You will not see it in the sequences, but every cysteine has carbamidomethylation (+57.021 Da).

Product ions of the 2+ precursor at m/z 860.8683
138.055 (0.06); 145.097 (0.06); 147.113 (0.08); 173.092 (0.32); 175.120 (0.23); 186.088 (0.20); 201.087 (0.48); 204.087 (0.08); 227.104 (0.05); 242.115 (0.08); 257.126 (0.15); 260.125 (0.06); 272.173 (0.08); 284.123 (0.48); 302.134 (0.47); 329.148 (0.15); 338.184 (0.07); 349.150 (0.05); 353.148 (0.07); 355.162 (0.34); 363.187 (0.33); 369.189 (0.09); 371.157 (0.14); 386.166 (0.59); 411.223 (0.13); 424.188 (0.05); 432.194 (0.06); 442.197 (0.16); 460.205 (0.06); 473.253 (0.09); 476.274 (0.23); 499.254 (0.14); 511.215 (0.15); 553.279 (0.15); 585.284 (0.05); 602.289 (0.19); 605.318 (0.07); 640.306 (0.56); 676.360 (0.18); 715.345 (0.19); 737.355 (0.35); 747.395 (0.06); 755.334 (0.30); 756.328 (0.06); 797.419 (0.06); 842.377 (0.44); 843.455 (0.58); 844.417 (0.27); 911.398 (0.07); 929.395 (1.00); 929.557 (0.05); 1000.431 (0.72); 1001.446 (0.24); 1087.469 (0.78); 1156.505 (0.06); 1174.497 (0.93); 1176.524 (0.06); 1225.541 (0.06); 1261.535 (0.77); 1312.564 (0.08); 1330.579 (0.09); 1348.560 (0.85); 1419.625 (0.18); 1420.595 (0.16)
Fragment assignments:
175.120,y1 +R
338.184,y2 +Y
553.279,y4 +SQ
640.306,y5 +S
755.334,y6 +D
842.377,y7 +S
929.395,y8 +S
1000.431,y9 +A
1087.469,y10 +S
1174.497,y11 +S
1261.535,y12 +S
1348.560,y13 +S
1419.625,y14 +A
201.087,b2 +AE
302.134,b3 +T
460.205,b5 +AS
911.398,y8-H2O
1156.505,y11-H2O
284.123,b3-H2O
355.162,b4-H2O
442.197,b5-H2O
173.092,a2
242.115,TAS-H2O internal
260.125,TAS internal
Leading candidate: AETASSSSASSDSSQYR [99%]
PTMs: none; Formula: C66H105N21O33; Precursor error: +2.1 ppm; Share of listed intensity explained: 62%; Backbone bonds with an ion: 14 of 16; Protein match: Phospholipid phosphatase-related protein type 3 (Plppr3, Q7TPB0); Measured neutral mass: 1719.722 Da; Residues whose order the peaks leave open: A1-E2, S14-Q15

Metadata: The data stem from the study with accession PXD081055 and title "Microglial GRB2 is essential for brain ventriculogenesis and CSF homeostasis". organism=Mus musculus. Sample conditions: material: whole brain; genotype: wild type (Grb2 fl/fl control). Proteolysis: trypsin. Instrument used: Q Exactive Plus. Fragmentation used: HCD.